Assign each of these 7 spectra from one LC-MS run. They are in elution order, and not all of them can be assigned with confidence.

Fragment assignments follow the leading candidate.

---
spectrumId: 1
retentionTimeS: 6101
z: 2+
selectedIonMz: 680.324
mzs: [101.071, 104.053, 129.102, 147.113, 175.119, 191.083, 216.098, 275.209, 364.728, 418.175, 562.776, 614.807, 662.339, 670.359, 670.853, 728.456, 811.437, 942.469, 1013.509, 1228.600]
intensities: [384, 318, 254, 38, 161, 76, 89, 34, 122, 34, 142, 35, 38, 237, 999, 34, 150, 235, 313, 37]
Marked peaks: 147.11 is y_1 +K, 275.21 is y_2 +K, 811.44 is y_6, 942.47 is y_7 +M, 1013.51 is y_8 +A, 1228.60 is y_10 +SQ, 614.81 is y_10²⁺, 418.18 is b_4, 129.10 is y_1-H2O, 562.78 is y_9-NH3²⁺, 191.08 is a_2, 101.07 is immonium Q, 104.05 is immonium M
Candidate: MSQAMMELYKK
Conf.: 0.99
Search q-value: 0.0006

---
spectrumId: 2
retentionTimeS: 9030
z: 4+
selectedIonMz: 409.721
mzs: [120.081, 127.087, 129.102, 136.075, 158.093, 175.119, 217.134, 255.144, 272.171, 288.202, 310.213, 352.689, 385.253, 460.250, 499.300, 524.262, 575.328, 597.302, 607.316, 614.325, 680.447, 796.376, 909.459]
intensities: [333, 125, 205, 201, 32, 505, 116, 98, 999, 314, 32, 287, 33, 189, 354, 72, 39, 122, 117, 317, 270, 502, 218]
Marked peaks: 175.12 is y_1 +R, 272.17 is y_2 +P, 385.25 is y_3 +I, 499.30 is y_4 +N, 614.33 is y_5 +D, 524.26 is b_5, 796.38 is b_9, 909.46 is b_10 +L, 158.09 is y_1-NH3, 255.14 is y_2-NH3, 597.30 is y_5-NH3
Candidate: AMAHITGGGLLDNIPR
Conf.: 0.99
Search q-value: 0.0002

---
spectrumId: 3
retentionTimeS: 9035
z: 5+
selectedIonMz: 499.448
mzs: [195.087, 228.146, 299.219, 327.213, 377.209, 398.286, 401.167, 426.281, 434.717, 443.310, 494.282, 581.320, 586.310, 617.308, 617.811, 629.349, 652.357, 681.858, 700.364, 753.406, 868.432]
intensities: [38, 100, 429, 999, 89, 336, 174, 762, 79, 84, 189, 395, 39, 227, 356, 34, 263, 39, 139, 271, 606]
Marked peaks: 581.32 is y_4, 652.36 is y_5 +A, 753.41 is y_6 +T, 377.21 is y_6²⁺, 868.43 is y_7 +D, 434.72 is y_7²⁺, 228.15 is b_2 +RA, 327.21 is b_3 +V, 426.28 is b_4 +V, 586.31 is b_5 +C[Carbamidomethyl], 700.36 is b_6 +N, 299.22 is a_3, 398.29 is a_4, 195.09 is GH internal
Candidate: RAVVC[Carbamidomethyl]NIGHFDNEIDTAFMRK
Conf.: 0.90
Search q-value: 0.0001

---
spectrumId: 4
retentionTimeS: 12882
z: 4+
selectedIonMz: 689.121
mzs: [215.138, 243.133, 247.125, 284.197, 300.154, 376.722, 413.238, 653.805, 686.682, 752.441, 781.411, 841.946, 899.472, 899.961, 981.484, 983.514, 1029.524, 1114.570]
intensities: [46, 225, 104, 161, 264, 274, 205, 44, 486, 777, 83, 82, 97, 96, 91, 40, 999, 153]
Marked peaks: 752.44 is y_8, 376.72 is y_8²⁺, 841.95 is y_15²⁺, 899.47 is y_16²⁺ +D, 1029.52 is y_18²⁺ +PY, 686.68 is y_18³⁺, 1114.57 is y_20²⁺ +GL, 284.20 is b_3 +IGL, 413.24 is b_4 +E, 215.14 is LE-CO internal, 243.13 is LE internal, 300.15 is GLE internal
Candidate: IGLELGLPYDMVYRHPFPGPGLGVR
Conf.: 0.45
Other contenders: LGLELGLPYDMVYRHPFPGPGLGVR (0.45)

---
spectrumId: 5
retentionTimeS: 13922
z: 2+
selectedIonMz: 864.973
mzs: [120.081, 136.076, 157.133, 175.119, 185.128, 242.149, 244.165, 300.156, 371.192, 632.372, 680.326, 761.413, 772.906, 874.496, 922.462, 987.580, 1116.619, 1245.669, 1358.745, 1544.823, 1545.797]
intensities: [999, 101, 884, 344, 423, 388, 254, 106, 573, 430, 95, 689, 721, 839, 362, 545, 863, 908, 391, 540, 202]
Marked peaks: 175.12 is y_1 +R, 632.37 is y_5, 761.41 is y_6 +E, 874.50 is y_7 +L, 987.58 is y_8 +L, 1116.62 is y_9 +E, 1245.67 is y_10 +E, 1358.75 is y_11 +L, 1544.82 is y_13 +GE, 772.91 is y_13²⁺, 185.13 is b_2 +AI, 242.15 is b_3 +G, 371.19 is b_4 +E, 157.13 is a_2, 300.16 is IGE internal
Candidate: AIGELEELLESLKER
Conf.: 0.99
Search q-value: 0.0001

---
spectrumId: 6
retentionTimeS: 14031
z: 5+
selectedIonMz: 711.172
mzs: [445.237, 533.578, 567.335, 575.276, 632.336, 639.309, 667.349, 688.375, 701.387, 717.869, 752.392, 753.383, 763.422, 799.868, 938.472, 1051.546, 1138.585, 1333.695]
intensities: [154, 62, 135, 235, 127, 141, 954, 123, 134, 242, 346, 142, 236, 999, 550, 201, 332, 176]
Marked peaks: 567.34 is y_5, 1333.70 is y_12, 667.35 is y_12²⁺, 445.24 is y_12³⁺, 717.87 is y_13²⁺ +T, 753.38 is y_14²⁺ +A, 575.28 is b_6, 688.38 is b_7 +I, 763.42 is y_7-H2O, 1051.55 is y_21-NH3²⁺
Candidate: AFADAVIAYEPVWAIGTGLTATPQQAQDVHAAIR
Conf.: 0.60

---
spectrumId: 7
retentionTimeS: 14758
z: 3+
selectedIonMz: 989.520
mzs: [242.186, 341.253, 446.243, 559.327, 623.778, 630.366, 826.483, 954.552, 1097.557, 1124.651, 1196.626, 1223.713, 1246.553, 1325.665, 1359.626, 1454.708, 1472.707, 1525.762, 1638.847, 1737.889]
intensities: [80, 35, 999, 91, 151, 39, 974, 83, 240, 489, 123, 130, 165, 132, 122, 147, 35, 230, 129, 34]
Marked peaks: 446.24 is y_4, 559.33 is y_5 +L, 630.37 is y_6 +A, 826.48 is y_8 +PV, 954.55 is y_9 +Q, 1124.65 is y_11 +GL, 1223.71 is y_12 +V, 1246.55 is b_10, 623.78 is b_10²⁺, 1359.63 is b_11 +I, 1472.71 is b_12 +L, 1454.71 is b_12-H2O, 1525.76 is b_13-H2O
Candidate: WREMTQGEIDILAAEVGLQPVALPAMK
Conf.: 0.90
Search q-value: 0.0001

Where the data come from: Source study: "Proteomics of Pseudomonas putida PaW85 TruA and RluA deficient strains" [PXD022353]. This sample is of Pseudomonas putida KT2440 origin. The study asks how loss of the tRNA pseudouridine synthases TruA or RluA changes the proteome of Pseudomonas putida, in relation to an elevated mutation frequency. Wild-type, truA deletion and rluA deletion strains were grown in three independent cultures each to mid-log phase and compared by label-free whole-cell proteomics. Sample conditions: strain: PaW85 (KT2440 isogenic); material: whole cells; genotype: truA deletion; medium: M9 glucose + casamino acids; time: mid-log phase. Digestion protease: trypsin. MS used: LTQ Orbitrap XL.